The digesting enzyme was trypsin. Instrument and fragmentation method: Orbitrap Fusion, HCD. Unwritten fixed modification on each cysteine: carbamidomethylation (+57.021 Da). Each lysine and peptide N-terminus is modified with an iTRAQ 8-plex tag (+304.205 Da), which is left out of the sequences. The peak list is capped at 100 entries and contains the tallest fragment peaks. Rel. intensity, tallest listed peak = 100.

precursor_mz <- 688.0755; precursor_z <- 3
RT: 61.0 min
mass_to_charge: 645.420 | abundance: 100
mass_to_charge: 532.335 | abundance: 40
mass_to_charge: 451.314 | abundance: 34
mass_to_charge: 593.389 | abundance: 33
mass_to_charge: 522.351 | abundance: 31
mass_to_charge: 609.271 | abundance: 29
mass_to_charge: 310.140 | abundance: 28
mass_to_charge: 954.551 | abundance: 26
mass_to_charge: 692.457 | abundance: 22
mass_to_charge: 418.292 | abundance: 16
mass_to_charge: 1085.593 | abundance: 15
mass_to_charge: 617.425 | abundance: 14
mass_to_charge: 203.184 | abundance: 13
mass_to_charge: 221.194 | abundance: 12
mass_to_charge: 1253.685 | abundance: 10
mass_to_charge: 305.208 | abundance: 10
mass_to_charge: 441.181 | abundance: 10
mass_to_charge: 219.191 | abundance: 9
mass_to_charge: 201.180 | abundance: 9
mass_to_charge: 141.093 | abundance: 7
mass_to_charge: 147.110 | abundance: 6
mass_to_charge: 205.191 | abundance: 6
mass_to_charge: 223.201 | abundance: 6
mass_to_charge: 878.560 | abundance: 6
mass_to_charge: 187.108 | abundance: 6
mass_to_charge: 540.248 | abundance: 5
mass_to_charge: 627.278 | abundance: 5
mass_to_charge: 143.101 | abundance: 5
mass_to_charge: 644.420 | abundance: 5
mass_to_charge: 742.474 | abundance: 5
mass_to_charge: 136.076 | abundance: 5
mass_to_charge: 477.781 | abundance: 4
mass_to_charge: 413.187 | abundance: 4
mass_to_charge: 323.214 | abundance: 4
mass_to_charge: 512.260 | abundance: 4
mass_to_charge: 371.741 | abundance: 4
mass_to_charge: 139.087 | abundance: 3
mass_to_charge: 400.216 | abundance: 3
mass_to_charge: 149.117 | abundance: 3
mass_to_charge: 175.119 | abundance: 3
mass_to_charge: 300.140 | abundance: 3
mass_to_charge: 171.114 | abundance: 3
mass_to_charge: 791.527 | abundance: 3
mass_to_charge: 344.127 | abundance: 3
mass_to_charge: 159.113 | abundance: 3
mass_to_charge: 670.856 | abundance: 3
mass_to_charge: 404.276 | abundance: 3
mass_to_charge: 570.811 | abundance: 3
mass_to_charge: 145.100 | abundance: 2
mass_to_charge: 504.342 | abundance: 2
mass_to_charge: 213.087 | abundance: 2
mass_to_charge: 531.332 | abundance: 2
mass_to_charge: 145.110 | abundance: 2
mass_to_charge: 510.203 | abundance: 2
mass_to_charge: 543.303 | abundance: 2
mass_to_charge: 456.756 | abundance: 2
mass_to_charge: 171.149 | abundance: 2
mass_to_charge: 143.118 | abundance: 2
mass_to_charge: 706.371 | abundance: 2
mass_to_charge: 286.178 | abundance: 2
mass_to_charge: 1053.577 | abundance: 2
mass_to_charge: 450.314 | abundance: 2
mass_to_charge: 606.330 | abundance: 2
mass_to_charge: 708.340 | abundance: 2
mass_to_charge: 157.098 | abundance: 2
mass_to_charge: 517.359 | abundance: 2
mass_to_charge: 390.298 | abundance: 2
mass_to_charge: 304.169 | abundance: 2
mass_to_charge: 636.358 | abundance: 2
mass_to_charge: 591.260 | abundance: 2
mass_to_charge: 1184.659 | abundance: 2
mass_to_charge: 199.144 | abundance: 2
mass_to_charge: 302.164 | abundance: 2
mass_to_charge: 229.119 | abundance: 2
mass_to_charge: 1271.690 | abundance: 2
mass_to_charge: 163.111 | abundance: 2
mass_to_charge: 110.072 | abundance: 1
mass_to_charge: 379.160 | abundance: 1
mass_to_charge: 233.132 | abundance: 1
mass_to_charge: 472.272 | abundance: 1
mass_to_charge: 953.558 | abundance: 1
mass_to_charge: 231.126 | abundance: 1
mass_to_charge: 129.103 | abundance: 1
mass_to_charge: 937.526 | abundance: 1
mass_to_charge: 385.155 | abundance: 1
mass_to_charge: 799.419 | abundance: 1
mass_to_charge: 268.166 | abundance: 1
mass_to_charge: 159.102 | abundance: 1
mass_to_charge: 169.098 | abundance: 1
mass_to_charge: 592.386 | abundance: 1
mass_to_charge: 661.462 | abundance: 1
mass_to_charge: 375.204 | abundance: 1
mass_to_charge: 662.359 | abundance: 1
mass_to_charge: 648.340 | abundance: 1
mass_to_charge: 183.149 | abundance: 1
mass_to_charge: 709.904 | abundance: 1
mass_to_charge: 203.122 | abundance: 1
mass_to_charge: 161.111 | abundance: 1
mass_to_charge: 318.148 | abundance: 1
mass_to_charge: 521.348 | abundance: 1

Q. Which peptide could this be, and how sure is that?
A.
* INIPPDMVSVVAAK, 0.99

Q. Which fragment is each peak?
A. 143.118: internal VA-28, 159.113: internal VS-28, 169.098: internal VS-18, 171.114: internal VA, 171.149: internal VV-28, 187.108: internal VS, 199.144: internal VV, 213.087: internal PD, 310.140: internal PPD, 318.148: internal MVS, 344.127: internal PDM, 390.298: a1, 418.292: b1, 441.181: internal PPDM, 451.314: y1, 504.342: a2, 522.351: y2, 532.335: b2, 540.248: internal PPDMV, 593.389: y3, 617.425: a3, 627.278: internal PPDMVS, 645.420: b3, 692.457: y4, 742.474: b4, 791.527: y5, 878.560: y6, 937.526: b6-17, 954.551: b6, 1085.593: b7, 1184.659: b8, 1253.685: b9-18, 1271.690: b9

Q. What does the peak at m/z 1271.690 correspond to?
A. It is b9 at m/z 1271.690: the first 9 residues (INIPPDMVS), charge 1+.

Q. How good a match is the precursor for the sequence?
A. That is an error of -3.4 ppm, since the calculated m/z is 688.0779.

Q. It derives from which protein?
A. Nebulin isoform 3 (A0A481BBQ7), residues 4270 to 4283; number of other genes with the same peptide: 83.

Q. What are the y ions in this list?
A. y1, y2, y3, y4, y5 and y6.